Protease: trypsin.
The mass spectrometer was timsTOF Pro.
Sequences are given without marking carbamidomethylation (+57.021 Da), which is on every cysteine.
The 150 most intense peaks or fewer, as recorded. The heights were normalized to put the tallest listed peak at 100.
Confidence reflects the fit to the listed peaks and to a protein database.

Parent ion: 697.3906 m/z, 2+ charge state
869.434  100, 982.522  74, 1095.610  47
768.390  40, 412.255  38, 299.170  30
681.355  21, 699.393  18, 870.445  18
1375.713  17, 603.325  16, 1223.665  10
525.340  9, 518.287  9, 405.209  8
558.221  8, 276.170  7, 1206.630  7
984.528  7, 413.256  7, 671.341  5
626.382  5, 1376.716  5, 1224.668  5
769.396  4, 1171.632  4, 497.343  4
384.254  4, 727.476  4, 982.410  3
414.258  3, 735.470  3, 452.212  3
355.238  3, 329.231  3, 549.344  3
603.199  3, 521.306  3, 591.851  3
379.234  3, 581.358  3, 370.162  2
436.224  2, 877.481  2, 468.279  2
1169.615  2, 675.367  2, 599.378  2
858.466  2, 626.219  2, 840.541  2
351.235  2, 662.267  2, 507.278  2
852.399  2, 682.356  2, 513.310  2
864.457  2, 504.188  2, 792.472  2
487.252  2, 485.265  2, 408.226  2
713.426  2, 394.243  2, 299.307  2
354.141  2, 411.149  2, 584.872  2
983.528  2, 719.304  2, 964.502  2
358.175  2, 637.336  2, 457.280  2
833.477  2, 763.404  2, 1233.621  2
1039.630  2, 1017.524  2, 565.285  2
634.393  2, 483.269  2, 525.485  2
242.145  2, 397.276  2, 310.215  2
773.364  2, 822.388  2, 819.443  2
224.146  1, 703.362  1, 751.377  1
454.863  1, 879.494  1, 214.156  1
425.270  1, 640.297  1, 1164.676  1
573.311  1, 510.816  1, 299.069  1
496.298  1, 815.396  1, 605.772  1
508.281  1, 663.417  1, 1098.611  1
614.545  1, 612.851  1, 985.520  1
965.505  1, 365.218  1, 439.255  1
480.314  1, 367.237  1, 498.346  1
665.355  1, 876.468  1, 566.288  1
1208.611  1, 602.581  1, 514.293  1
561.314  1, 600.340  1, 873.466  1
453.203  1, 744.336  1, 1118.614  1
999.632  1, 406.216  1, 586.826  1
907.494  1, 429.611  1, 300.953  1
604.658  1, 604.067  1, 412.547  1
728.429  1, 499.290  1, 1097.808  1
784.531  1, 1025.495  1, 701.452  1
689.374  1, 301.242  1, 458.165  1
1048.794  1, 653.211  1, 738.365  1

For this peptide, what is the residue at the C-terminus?
Arginine (R)

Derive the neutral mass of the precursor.
Neutral mass: 1392.767 Da; formula: (m/z − 1.00728) × 2.

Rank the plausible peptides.
GIQLITSYIETR - 99%

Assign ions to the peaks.
- y2, 276.170
- b3, 299.170
- b4-18, 394.243
- y3, 405.209
- y3 M+1, 406.216
- b4, 412.255
- b4 M+1, 413.256
- b4 M+2, 414.258
- a5, 497.343
- a5 M+1, 498.346
- y4, 518.287
- b5, 525.340
- y10-18^2, 603.325
- b6, 626.382
- y5, 681.355
- y5 M+1, 682.356
- b7, 713.426
- y6, 768.390
- y6 M+1, 769.396
- y7-17, 852.399
- b8-18, 858.466
- y7, 869.434
- y7 M+1, 870.445
- b8, 876.468
- y8-18, 964.502
- y8-18 M+1, 965.505
- y8, 982.522
- y8 M+1, 983.528
- y9, 1095.610
- b10, 1118.614
- y10-17, 1206.630
- y10, 1223.665
- y10 M+1, 1224.668

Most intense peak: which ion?
At m/z 869.434: y7, corresponding to the last 7 residues (TSYIETR), charge 1+.

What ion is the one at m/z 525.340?
m/z 525.340, ion b5, the first 5 residues (GIQLI), charge 1+.

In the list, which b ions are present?
b3, b4, b5, b6, b7, b8 and b10.